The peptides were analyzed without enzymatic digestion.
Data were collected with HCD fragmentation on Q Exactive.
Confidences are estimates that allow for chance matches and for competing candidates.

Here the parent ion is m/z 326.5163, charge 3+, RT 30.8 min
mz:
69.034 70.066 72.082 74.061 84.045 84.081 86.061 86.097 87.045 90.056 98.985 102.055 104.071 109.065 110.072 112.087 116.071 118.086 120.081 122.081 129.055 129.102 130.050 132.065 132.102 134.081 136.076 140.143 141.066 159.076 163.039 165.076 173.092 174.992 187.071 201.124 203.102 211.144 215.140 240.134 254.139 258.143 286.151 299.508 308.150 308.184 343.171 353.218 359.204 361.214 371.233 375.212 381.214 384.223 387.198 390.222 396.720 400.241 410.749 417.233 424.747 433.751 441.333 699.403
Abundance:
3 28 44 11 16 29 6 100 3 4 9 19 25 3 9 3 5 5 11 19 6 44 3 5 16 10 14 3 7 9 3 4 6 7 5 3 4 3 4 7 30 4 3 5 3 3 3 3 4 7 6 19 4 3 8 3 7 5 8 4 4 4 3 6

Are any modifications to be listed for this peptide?
Yes, oxidation on M7.

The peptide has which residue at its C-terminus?
Leucine or isoleucine, symbol L/I.

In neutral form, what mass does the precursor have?
Subtract 1.00728 from the m/z and multiply the result by 3: 976.527 Da.

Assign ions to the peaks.
132.10: y1+ +L | 258.14: b2+ +KE | 371.23: b3+ +L | 699.40: b6+ +EAK | 215.14: y2-CH4SO+ | 240.13: b2-H2O+ | 353.22: b3-H2O+ | 84.05: Imm-E-H2O | 84.08: Imm-K-NH3 | 86.10: Imm-L/I | 102.06: Imm-E

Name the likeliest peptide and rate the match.
KELEAKM[+15.9949]L (confidence 0.99)